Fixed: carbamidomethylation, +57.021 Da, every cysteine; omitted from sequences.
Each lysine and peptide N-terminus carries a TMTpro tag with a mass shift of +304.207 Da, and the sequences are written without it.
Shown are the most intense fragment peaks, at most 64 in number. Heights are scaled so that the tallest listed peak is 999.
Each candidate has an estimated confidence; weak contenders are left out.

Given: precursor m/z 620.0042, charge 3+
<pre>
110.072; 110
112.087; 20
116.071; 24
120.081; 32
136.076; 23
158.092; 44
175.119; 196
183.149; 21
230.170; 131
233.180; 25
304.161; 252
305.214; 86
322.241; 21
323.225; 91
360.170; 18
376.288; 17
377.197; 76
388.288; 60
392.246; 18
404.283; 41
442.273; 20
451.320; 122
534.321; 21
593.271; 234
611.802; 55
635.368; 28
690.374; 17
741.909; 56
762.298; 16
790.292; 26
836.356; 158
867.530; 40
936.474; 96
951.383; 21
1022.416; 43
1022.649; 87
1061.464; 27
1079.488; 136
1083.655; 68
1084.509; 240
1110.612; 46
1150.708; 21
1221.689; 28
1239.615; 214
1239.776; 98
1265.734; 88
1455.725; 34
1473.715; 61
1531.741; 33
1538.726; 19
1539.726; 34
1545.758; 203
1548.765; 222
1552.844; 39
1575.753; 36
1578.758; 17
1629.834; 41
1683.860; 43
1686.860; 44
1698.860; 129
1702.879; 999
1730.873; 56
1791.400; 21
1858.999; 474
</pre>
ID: VKADQDSEAMR (99%)
Calculated mass: 1856.9911 Da | Precursor mass error: -0.2 ppm | Intensity explained: 20% | Cleavages seen: 9 of 10 | Taxon: Python bivittatus | Stretches of unproven order: S7-E8
Annotation: [(112.087, "Imm-R-NH3"), (158.092, "y1-NH3"), (175.119, "y1"), (305.214, "tag ion"), (360.170, "y3-NH3"), (376.288, "a1"), (377.197, "y3"), (404.283, "b1"), (593.271, "y5"), (836.356, "y7"), (951.383, "y8"), (1022.416, "y9"), (1022.649, "b4"), (1150.708, "b5"), (1265.734, "b6"), (1552.844, "b9")]

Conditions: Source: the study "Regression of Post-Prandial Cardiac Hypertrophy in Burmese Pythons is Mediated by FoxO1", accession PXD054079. The specimen is from Python bivittatus. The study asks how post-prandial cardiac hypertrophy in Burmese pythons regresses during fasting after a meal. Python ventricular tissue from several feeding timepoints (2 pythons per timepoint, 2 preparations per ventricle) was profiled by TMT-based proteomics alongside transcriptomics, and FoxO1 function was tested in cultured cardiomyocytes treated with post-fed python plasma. Sample conditions: material: heart ventricle tissue; mixed: pooled feeding timepoints (TMT multiplex). Cleaved with trypsin. The instrument in this experiment was Q Exactive HF-X. Charge deconvolution was applied to those fragments whose charge was readable.